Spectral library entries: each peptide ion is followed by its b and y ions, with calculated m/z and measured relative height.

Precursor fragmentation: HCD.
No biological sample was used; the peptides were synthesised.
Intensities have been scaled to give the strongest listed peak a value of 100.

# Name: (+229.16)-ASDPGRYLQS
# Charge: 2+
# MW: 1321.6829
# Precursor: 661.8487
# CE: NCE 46
#mass/charge,Height,assignment
106.050,2,y(1)
234.108,3,y(2)
301.207,16,b(1)
388.239,15,b(2)
407.224,2,b(6) 2+
503.266,100,b(3)
545.298,2,b(8) 2+
600.319,2,b(4)
657.341,7,b(5)
666.357,2,y(5)
723.378,1,y(6)
820.431,40,y(7)

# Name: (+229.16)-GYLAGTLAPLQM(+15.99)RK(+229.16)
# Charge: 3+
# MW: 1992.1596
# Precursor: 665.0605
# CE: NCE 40
#mass/charge,Height,assignment
266.692,15,y(2) 2+
287.192,39,b(1)
340.210,3,y(3) 2+
376.276,55,y(1)
404.239,2,y(4) 2+
450.255,63,b(2)
460.781,1,y(5) 2+
509.307,4,y(6) 2+
532.377,5,y(2)
544.826,1,y(7) 2+
563.339,63,b(3)
634.376,49,b(4)
680.403,2,y(10) 2+
691.398,54,b(5)
772.463,2,y(12) 2+
792.445,100,b(6)
807.471,1,y(4)
905.529,49,b(7)
920.555,5,y(5)
976.567,68,b(8)
1017.608,4,y(6)
1073.619,2,b(9)
1088.645,2,y(7)
1186.703,7,b(10)
1314.762,3,b(11)

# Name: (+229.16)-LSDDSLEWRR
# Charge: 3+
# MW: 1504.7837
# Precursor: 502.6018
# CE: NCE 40
#mass/charge,Height,assignment
175.119,100,y(1)
259.153,30,y(3) 2+
331.220,6,y(2)
343.254,29,b(1)
423.733,53,y(6) 2+
430.286,10,b(2)
481.246,12,y(7) 2+
517.299,8,y(3)
545.313,32,b(3)
582.276,6,y(9) 2+
646.342,6,y(4)
660.340,68,b(4)
666.343,4,b(9) 2+
747.372,26,b(5)
846.458,8,y(6)
860.456,5,b(6)
989.499,4,b(7)

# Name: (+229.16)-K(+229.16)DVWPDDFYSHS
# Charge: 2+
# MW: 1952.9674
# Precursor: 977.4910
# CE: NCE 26
#mass/charge,Height,assignment
243.109,74,y(2)
330.141,54,y(3)
493.204,29,y(4)
587.428,25,b(1)
600.345,21,b(6) 2+
640.273,49,y(5)
657.858,68,b(7) 2+
702.455,64,b(2)
731.393,43,b(8) 2+
755.299,34,y(6)
801.523,38,b(3)
812.924,66,b(9) 2+
856.440,80,b(10) 2+
924.970,100,b(11) 2+
967.379,56,y(8)
987.603,88,b(4)
1153.458,9,y(9)
1199.682,37,b(6)
1252.527,15,y(10)
1314.709,48,b(7)
1367.554,5,y(11)
1461.778,14,b(8)
1624.841,15,b(9)
1711.873,7,b(10)

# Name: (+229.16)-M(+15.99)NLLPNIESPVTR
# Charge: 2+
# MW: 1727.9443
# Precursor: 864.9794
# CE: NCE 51
#mass/charge,Height,assignment
175.119,100,y(1)
276.167,20,y(2)
375.235,4,y(3)
377.206,12,b(1)
401.227,9,y(7) 2+
472.288,41,y(4)
491.249,25,b(2)
559.320,52,y(5)
604.333,13,b(3)
688.362,6,y(6)
717.417,8,b(4)
801.446,5,y(7)
915.489,4,y(8)
928.512,2,b(6)
1012.542,13,y(9)
1125.626,3,y(10)

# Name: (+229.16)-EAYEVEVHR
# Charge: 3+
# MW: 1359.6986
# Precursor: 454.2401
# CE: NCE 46
#mass/charge,Height,assignment
156.593,6,y(2) 2+
175.119,56,y(1)
206.127,1,y(3) 2+
312.178,18,y(2)
359.213,94,b(1)
411.246,20,y(3)
430.250,100,b(2)
540.289,17,y(4)
593.313,32,b(3)
639.357,5,y(5)
722.356,14,b(4)

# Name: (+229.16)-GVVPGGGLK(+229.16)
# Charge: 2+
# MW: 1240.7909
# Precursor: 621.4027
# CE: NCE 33
#mass/charge,Height,assignment
287.192,8,b(1)
376.276,16,y(1)
379.242,6,y(6) 2+
386.260,45,b(2)
428.776,2,y(7) 2+
485.328,65,b(3)
489.360,3,y(2)
546.381,5,y(3)
660.424,5,y(5)
696.424,1,b(6)
753.446,1,b(7)
757.477,100,y(6)
856.545,17,y(7)
866.530,4,b(8)
955.614,1,y(8)

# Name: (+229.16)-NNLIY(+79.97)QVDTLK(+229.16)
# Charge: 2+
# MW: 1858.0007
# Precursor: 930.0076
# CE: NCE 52
#mass/charge,Height,assignment
344.213,94,b(1)
376.276,27,y(1)
458.256,100,b(2)
489.360,7,y(2)
571.340,33,b(3)
590.407,6,y(3)
684.424,10,b(4)
705.434,1,y(4)

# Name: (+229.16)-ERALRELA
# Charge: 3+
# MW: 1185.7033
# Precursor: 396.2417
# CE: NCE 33
#mass/charge,Height,assignment
203.139,19,y(2)
258.161,100,b(2) 2+
293.679,19,b(3) 2+
350.221,44,b(4) 2+
359.213,50,b(1)
414.756,62,y(7) 2+
428.272,19,b(5) 2+
488.283,38,y(4)
492.793,6,b(6) 2+
586.351,19,b(3)
601.367,56,y(5)
672.404,69,y(6)
699.435,6,b(4)

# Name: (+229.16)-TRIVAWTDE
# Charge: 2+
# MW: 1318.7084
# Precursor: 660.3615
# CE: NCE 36
#mass/charge,Height,assignment
148.060,14,y(1)
263.087,22,y(2)
331.218,11,b(1)
350.239,11,b(4) 2+
364.135,6,y(3)
385.758,17,b(5) 2+
478.798,23,b(6) 2+
487.319,6,b(2)
529.321,21,b(7) 2+
586.835,100,b(8) 2+
699.471,6,b(4)
770.509,21,b(5)
956.588,10,b(6)
1172.662,4,b(8)

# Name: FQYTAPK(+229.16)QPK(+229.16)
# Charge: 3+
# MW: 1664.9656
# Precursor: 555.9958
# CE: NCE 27
#mass/charge,Height,assignment
276.134,57,b(2)
376.276,2,y(1)
439.198,9,b(3)
473.328,25,y(2)
479.826,2,y(4) 2+
528.352,100,y(5) 2+
533.300,1,b(7) 2+
540.245,4,b(4)
563.871,31,y(6) 2+
597.329,1,b(8) 2+
601.387,3,y(3)
611.282,5,b(5)
614.395,43,y(7) 2+
695.927,83,y(8) 2+
759.956,1,y(9) 2+

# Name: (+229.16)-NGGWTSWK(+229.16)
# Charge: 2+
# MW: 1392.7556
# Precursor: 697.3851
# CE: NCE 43
#mass/charge,Height,assignment
344.213,86,b(1)
376.276,100,y(1)
401.235,40,b(2)
458.256,73,b(3)
562.355,39,y(2)
644.335,38,b(4)
649.387,36,y(3)
745.383,27,b(5)
750.435,22,y(4)
832.415,19,b(6)
936.514,4,y(5)
993.536,4,y(6)
1050.557,7,y(7)

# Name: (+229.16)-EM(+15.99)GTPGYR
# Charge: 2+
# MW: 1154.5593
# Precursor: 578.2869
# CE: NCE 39
#mass/charge,Height,assignment
175.119,100,y(1)
338.182,4,y(2)
359.213,48,b(1)
395.204,2,y(3)
492.257,55,y(4)
506.248,5,b(2)
563.270,5,b(3)
593.304,6,y(5)
650.326,25,y(6)
664.317,25,b(4)
797.361,5,y(7)
818.392,10,b(6)
981.455,3,b(7)

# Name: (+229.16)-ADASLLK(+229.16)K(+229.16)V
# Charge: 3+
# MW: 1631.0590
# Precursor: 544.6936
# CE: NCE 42
#mass/charge,Height,assignment
301.207,31,b(1)
416.234,100,b(2)
416.805,8,y(3) 2+
473.347,14,y(4) 2+
475.344,41,y(2)
487.271,24,b(3)
529.889,10,y(5) 2+
573.405,14,y(6) 2+
574.303,42,b(4)
579.368,20,b(7) 2+
608.923,49,y(7) 2+
666.437,22,y(8) 2+
687.387,34,b(5)
800.472,24,b(6)
832.602,10,y(3)
945.686,7,y(4)
1145.802,3,y(6)
1157.729,2,b(7)